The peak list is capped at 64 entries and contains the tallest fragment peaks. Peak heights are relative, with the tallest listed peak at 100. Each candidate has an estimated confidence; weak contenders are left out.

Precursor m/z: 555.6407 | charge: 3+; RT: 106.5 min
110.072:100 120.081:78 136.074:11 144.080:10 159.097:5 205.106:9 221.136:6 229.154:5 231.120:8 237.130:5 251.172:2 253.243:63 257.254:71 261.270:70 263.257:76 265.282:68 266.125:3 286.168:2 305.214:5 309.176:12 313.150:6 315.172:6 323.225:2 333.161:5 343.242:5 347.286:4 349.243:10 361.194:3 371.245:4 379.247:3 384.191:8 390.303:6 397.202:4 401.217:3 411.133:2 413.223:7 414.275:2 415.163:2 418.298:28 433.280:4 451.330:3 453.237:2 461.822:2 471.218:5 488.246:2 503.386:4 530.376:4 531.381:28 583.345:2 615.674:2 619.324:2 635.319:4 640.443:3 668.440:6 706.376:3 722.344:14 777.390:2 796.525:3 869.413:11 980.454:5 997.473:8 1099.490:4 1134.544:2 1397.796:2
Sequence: (tmtpro)-LLHQFSFSPER
Reliability: almost certain, 99%
Also possible: n/a
Elemental formula: C71[13C]7H118N18[15N]2O20
Theoretical neutral mass: 1663.9007 Da
Backbone bonds with an ion: 8 of 10
Order not fixed by the main ion series: P9-R11
Assigned peaks: imm H = 110.07; imm F = 120.08; cleaved tag = 305.21; y8^3 = 333.16; y3-NH3 = 384.19; a1 = 390.30; y3 = 401.22; b1 = 418.30; y4-NH3 = 471.22; y4 = 488.25; a2 = 503.39; b2 = 531.38; y5 = 635.32; a3 = 640.44; b3 = 668.44; y6 = 722.34; y7 = 869.41; y8-NH3 = 980.45; y8 = 997.47; y9 = 1134.54

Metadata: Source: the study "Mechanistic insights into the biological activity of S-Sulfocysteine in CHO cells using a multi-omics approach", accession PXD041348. organism=Cricetulus griseus. Conditions of this sample: run type: fraction series; strain: CHO-K1 GS; material: cells; extract: tryptic peptides, high pH reversed-phase fraction; fraction: fraction 4. The proteins had been digested by trypsin. MS instrument: timsTOF Pro.